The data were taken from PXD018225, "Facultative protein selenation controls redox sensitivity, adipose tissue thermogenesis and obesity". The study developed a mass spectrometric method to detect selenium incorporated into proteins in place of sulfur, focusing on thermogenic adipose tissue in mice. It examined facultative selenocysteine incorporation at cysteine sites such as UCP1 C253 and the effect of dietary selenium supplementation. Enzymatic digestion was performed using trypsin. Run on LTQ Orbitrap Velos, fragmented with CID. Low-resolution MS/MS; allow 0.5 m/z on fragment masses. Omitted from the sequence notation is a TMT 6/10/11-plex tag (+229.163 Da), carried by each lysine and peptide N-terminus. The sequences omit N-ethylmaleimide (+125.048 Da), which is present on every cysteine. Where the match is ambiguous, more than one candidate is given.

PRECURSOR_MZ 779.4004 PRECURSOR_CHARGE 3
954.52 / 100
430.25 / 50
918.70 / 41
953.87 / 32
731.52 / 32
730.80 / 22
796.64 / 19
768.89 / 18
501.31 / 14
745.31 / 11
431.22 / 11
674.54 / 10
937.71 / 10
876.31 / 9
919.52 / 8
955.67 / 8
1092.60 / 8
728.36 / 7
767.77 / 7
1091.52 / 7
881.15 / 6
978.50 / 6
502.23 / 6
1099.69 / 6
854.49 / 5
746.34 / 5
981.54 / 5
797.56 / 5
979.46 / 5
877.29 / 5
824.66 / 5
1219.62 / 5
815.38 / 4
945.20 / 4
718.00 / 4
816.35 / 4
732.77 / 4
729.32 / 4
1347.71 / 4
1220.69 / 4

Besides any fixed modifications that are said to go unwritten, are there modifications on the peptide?
No, none.

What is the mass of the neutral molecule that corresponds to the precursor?
Neutral mass: 2335.179 Da; formula: (m/z − 1.00728) × 3.

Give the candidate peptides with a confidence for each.
LDQAASYLQQLMDEAPSAR
Conf.: near certain, 99%

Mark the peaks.
m/z 430.25: y4
m/z 431.22: y4 iso1
m/z 501.31: y5
m/z 502.23: y5 iso1
m/z 674.54: b10++
m/z 728.36: b5
m/z 729.32: b5 iso1
m/z 730.80: b11++
m/z 745.31: y7
m/z 746.34: y7 iso1
m/z 796.64: b12++
m/z 815.38: b6
m/z 876.31: y8
m/z 877.29: y8 iso1
m/z 918.70: b14++
m/z 953.87: b15++
m/z 978.50: b7
m/z 1091.52: b8
m/z 1219.62: b9
m/z 1220.69: b9 iso1
m/z 1347.71: b10

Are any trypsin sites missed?
No missed cleavages.